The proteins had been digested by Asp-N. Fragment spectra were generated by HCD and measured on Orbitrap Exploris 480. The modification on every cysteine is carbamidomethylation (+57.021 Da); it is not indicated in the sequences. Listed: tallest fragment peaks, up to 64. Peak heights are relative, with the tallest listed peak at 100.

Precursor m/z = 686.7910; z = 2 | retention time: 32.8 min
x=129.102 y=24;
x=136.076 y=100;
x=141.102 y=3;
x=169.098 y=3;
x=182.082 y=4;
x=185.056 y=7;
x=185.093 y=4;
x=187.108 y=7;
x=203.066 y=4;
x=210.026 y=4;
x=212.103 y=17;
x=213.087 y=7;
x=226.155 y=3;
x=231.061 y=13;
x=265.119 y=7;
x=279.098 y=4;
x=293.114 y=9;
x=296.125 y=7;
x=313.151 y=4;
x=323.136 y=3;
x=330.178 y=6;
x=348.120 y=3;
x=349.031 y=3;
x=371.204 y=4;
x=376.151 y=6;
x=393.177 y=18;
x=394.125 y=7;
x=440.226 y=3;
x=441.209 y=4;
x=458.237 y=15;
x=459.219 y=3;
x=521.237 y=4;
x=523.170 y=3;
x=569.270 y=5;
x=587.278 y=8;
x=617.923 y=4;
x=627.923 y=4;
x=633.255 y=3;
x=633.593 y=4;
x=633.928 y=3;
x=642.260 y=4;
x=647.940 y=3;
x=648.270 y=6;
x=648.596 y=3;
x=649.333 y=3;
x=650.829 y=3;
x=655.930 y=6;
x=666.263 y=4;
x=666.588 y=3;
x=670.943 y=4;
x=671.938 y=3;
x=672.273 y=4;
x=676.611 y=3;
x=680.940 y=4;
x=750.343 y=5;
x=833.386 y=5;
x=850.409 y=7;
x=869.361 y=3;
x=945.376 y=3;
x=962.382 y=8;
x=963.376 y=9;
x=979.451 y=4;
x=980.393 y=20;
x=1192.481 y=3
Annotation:
y1 +Y: 182.082
y2 +N: 296.125
y3 +P: 393.177
y4 +Q: 521.237
y5 +K: 649.333
y7 +SN: 850.409
y8 +E: 979.451
b2 +DD: 231.061
b3 +Y: 394.125
b4 +E: 523.170
b8: 980.393
y2-NH3: 279.098
y3-NH3: 376.151
y7-NH3: 833.386
b8-H2O: 962.382
b8-NH3: 963.376
a2: 203.066
internal PN: 212.103
internal YE-CO: 265.119
internal YE: 293.114
internal SNK: 330.178
internal NKQ: 371.204
internal SNKQ: 458.237
internal ESNK: 459.219
immonium Y: 136.076
Suggested sequence: DDYESNKQPNY 90%
Modified residues: none; Calculated monoisotopic mass: 1371.5579 Da; Mass error: +7.0 ppm; Cleavages seen: 8 of 10; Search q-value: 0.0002